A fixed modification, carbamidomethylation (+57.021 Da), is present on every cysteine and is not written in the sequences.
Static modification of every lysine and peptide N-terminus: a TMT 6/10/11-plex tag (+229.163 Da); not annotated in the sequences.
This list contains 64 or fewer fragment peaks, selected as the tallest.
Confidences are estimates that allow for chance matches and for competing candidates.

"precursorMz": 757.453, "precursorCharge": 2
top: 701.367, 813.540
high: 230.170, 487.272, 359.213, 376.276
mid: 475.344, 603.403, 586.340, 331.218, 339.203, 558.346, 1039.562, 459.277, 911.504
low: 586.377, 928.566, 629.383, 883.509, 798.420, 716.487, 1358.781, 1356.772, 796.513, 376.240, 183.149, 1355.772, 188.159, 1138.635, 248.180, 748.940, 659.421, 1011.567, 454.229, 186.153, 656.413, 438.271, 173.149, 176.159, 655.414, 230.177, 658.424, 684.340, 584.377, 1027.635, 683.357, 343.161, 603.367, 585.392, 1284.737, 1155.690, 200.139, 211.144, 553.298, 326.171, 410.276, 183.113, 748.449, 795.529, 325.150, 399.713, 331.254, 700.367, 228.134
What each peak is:
mz,ion
376.276,y1+
475.344,y2+
603.403,y3+
716.487,y4+
813.540,y5+
928.566,y6+
1027.635,y7+
1155.690,y8+
359.213,b1+
487.272,b2+
586.340,b3+
701.367,b4+
798.420,b5+
911.504,b6+
1039.562,b7+
1138.635,b8+
585.392,y3-H2O+
586.377,y3-NH3+
796.513,y5-NH3+
683.357,b4-H2O+
684.340,b4-NH3+
331.218,a1+
459.277,a2+
558.346,a3+
883.509,a6+
1011.567,a7+
748.449,prec-H2O++
748.940,prec-NH3++
183.149,int PL-CO
200.139,int QV-CO
211.144,int PL
228.134,int QV
326.171,int DPL
339.203,int PLQ
343.161,int QVD
438.271,int PLQV
454.229,int DPLQ
230.170,intact tag
Candidates, best first:
1) EQVDPLQVK (confident)
Calculated mass: 1512.8917 Da
Explained intensity: 88%
Bond coverage: 8 of 8
From protein: Microtubule-actin cross-linking factor 1 (Macf1, D3ZHV2)
Organism: Rattus norvegicus
Order not fixed by the main ion series: none

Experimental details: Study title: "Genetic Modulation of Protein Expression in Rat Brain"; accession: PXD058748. The sample was sourced from Rattus norvegicus. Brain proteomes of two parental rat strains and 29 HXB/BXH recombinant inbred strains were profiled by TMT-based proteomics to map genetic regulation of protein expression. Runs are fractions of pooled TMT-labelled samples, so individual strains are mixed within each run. Conditions of this sample: material: whole brain. Digestion was done with trypsin. The measurements used Orbitrap Fusion as the mass spectrometer and HCD for fragmentation.